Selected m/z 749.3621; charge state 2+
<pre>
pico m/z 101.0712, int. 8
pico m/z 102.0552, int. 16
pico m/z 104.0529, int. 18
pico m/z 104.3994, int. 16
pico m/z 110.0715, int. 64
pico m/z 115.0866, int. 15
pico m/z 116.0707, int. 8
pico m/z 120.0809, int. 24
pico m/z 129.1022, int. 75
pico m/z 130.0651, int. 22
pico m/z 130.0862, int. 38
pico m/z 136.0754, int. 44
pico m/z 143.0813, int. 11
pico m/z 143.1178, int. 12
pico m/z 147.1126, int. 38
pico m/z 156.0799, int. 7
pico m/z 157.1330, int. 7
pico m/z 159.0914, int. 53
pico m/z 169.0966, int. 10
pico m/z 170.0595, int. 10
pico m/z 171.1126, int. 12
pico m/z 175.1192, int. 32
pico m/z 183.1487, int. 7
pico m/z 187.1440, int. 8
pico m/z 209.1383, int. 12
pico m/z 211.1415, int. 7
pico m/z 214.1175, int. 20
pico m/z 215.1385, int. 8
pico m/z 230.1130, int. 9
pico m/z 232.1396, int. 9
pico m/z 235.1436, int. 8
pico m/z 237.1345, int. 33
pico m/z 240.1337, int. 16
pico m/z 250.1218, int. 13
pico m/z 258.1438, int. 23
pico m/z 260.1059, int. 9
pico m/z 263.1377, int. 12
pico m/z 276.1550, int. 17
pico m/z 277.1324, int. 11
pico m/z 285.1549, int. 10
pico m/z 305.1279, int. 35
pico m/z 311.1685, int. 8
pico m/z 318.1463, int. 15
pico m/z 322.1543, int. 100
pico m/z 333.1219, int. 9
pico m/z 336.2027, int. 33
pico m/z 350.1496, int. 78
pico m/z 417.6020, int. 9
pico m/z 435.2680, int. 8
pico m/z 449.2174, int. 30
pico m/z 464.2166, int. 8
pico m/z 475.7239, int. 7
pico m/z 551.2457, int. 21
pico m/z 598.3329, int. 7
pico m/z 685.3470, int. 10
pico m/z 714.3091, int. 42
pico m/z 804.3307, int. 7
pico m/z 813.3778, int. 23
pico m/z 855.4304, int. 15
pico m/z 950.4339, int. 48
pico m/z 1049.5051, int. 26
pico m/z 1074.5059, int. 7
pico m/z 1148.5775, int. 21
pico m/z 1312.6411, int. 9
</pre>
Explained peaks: 147.1126 (y1), 276.1550 (y2), 464.2166 (y4), 551.2457 (y5), 714.3091 (y6), 813.3778 (y7), 950.4339 (y8), 475.7239 (y8^2), 1049.5051 (y9), 1148.5775 (y10), 350.1496 (b2), 449.2174 (b3), 685.3470 (b5), 129.1022 (y1-H2O), 130.0862 (y1-NH3), 258.1438 (y2-H2O), 322.1543 (a2), 209.1383 (internal-VH-CO), 235.1436 (internal-YV-CO), 237.1345 (internal-VH), 263.1377 (internal-YV), 336.2027 (internal-VVH), 435.2680 (internal-VVHV), 102.0552 (Imm-E), 104.0529 (Imm-M), 110.0715 (Imm-H), 136.0754 (Imm-Y), 159.0914 (Imm-W)
Suggested sequence: WYVVHVYSGMEK 0.99
PTMs: none; Calculated mass: 1496.7122 Da; Matched intensity: 67%; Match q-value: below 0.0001; Source protein: Transcription termination/antitermination protein NusG (nusG, A0ABR4RGF2); Position in protein: 5-16; Organism: Bordetella bronchiseptica; Neutral mass: 1496.710 Da; Order not shown by the fragments: W1-Y2, G9-M10

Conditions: The sample analysed here came from Bordetella bronchiseptica. The protease here was trypsin. Acquisition instrument: Q Exactive.